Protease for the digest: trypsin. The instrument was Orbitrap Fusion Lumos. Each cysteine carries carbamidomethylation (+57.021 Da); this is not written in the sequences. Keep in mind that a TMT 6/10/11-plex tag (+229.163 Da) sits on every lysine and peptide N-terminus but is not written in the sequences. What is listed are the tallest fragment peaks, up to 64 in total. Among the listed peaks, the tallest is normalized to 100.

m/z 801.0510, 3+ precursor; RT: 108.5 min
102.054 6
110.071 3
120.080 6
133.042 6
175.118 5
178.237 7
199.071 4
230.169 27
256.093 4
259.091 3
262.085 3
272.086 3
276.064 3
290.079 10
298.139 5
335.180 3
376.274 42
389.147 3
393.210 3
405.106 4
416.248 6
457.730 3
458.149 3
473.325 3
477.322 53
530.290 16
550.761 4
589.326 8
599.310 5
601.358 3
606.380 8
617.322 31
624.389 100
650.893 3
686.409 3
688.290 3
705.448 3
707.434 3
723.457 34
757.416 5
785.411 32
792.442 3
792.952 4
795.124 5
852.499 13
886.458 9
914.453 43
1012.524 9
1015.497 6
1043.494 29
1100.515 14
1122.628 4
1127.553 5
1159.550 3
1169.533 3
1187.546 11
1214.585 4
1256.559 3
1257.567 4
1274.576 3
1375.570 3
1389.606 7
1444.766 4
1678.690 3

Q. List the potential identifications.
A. WNSPAEEGSSDCEVFTK
Reliability: very strong

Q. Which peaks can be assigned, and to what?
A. 102.05 Imm-E, 120.08 Imm-F, 133.04 Imm-C(cam), 230.17 intact tag, 259.09 int EE, 262.09 int CE-CO, 276.06 int DC, 290.08 int CE, 298.14 int PAE, 376.27 y1, 389.15 int CEV, 405.11 int DCE, 416.25 b1, 477.32 y2, 530.29 b2, 589.33 a3, 599.31 b3-H2O, 606.38 y3-H2O, 617.32 b3, 624.39 y3, 705.45 y4-H2O, 723.46 y4, 757.42 a5, 785.41 b5, 852.50 y5, 886.46 a6, 914.45 b6, 1012.52 y6, 1015.50 a7, 1043.49 b7, 1100.52 b8, 1127.55 y7, 1159.55 a9, 1169.53 b9-H2O, 1187.55 b9, 1214.59 y8, 1256.56 b10-H2O, 1257.57 b10-H2O 13C, 1274.58 b10, 1389.61 b11, 1678.69 b13

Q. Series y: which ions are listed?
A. y1, y2, y3, y4, y5, y6, y7 and y8.

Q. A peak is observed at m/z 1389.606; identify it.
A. It is b11 at m/z 1389.606: the first 11 residues (WNSPAEEGSSD), charge 1+.

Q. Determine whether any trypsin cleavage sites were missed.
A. None.

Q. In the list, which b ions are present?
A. b1, b2, b3, b5, b6, b7, b8, b9, b10, b11 and b13.